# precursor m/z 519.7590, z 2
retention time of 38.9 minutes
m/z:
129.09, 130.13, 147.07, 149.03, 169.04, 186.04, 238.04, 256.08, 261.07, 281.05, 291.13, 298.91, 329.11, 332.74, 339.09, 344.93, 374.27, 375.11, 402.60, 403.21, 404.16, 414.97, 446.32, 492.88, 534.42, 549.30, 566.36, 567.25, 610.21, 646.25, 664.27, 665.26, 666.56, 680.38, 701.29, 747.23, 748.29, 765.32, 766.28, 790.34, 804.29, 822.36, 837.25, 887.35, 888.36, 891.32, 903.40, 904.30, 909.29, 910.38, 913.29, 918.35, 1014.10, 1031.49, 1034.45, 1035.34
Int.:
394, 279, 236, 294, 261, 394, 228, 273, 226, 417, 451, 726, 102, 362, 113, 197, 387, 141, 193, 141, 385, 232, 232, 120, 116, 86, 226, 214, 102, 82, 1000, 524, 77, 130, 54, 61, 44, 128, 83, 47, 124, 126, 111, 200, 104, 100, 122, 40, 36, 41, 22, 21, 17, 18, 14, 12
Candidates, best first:
1. (+42.01)-SSGTPYIGSK, probability 99%
Modified residues: acetylation on the N-terminus
Chemical formula: C45H71N11O17
Calculated monoisotopic mass: 1037.5029 Da
Mass error: +0.5 ppm
Share of listed intensity explained: 46%
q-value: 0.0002
Precursor neutral mass: 1037.503 Da
Order not shown by the fragments: G8-S9
Peak labels:
  664.27 y6
  665.26 y6 13C
  291.13 y3
  129.09 y1-H2O
  374.27 y7-H2O 2+
  404.16 y4
  332.74 y6 2+
  256.08 b3-H2O
  147.07 y1
  446.32 y9-H2O 2+
  567.25 y5
  375.11 b4
  765.32 y7
  822.36 y8
  549.30 y5-H2O
  747.23 y7-H2O
  909.29 y9

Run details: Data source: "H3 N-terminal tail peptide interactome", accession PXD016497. Sample species: Xenopus laevis. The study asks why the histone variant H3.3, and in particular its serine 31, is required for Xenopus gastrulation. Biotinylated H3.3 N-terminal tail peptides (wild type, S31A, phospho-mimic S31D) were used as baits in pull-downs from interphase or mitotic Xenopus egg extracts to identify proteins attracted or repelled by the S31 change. Experimental condition: material: egg extract; extract: biotinylated H3.3 N-terminal tail peptide pull-down, streptavidin beads. Proteolysis: trypsin. The measurements used Orbitrap Fusion as the mass spectrometer and HCD for fragmentation. Low-resolution MS/MS; allow 0.5 m/z on fragment masses.